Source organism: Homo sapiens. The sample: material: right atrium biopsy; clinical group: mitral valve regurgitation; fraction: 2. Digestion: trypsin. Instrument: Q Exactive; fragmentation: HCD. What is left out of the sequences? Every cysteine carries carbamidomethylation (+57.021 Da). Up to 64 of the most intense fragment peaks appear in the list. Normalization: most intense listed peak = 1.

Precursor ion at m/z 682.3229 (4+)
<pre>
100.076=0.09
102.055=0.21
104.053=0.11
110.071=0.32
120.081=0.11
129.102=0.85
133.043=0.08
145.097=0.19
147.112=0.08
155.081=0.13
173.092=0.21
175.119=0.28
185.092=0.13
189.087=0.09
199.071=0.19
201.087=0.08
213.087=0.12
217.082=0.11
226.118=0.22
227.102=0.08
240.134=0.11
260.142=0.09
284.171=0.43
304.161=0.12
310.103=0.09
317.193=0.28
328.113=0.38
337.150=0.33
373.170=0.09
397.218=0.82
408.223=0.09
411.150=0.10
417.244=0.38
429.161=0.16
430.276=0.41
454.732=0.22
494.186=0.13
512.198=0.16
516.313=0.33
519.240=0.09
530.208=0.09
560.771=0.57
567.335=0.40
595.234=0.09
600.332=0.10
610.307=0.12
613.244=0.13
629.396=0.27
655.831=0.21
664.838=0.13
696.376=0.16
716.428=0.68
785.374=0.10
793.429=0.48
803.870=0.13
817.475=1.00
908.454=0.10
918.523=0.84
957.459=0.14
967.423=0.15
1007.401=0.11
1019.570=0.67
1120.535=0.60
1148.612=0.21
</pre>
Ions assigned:
102.055  imm E
104.053  imm M
110.071  imm H
133.043  imm C(cam)
145.097  a2
155.081  b2-H2O
173.092  b2
175.119  y1
185.092  internal PD-CO
201.087  internal AE
213.087  internal PD
226.118  b3-H2O
227.102  internal PE
260.142  internal MK
284.171  y5(2+)
317.193  y3
328.113  internal PDD
373.170  b4
397.218  y7(2+)
430.276  y4
454.732  y8(2+)
519.240  internal CMKV
560.771  y10(2+)
567.335  y5
600.332  b6
610.307  y11(2+)
696.376  y6
785.374  y20(3+)
793.429  y7
803.870  b14(2+)
908.454  y8
957.459  b9
967.423  b17(2+)
1120.535  y10
Candidate: ATAEKVNQDMCMKVPDDPEHLAAR - 99%
Mods: only the fixed ones; Calculated mass: 2725.2622 Da; Mass error: +0.1 ppm; Explained intensity: 50%; Bonds covered: 13 of 23; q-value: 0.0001; Source protein: Lambda-crystallin homolog (CRYL1, Q9Y2S2); Position in protein: 275-298